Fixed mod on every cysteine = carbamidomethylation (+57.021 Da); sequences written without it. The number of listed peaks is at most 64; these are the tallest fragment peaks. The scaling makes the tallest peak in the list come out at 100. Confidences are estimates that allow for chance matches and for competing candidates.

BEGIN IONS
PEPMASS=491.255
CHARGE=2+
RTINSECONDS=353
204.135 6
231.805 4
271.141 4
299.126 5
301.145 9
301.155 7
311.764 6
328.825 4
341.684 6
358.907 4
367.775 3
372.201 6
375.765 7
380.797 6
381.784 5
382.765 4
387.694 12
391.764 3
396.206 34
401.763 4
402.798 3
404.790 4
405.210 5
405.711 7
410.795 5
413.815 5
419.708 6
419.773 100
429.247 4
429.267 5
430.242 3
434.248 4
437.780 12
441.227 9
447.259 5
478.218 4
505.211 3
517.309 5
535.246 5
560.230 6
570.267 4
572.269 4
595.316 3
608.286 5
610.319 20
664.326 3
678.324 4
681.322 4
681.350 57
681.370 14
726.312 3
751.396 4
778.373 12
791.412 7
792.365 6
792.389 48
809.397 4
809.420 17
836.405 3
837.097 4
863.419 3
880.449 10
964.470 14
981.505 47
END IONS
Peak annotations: {"y2": 204.135, "y4": 447.259, "y5": 610.319, "y6": 681.350, "y7": 809.420, "y7++": 405.210, "y8": 880.449, "b3": 301.155, "b5": 535.246, "b7": 778.373, "y4-H2O": 429.247, "y6-NH3": 664.326, "y7-H2O": 791.412, "y7-NH3": 792.389, "y7-H2O++": 396.206, "y8-NH3": 863.419, "prec": 981.505, "internal AQA": 271.141}
First choice: TAQAYKDGK, 99%
Monoisotopic mass: 980.4927 Da; Bonds covered: 6 of 8; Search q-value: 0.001; Protein match: Alkyl hydroperoxide reductase C (CCNA_03012, A0A0H3CDP2); Location: 12-20; Observed mass: 980.495 Da; Specificity: one end was not made by the enzyme

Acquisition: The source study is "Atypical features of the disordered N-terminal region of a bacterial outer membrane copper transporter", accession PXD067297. Sample species: Caulobacter vibrioides NA1000. Sample conditions: strain: NA1000; medium: PYE. For digestion, trypsin was used. For these measurements the instrument was timsTOF Pro.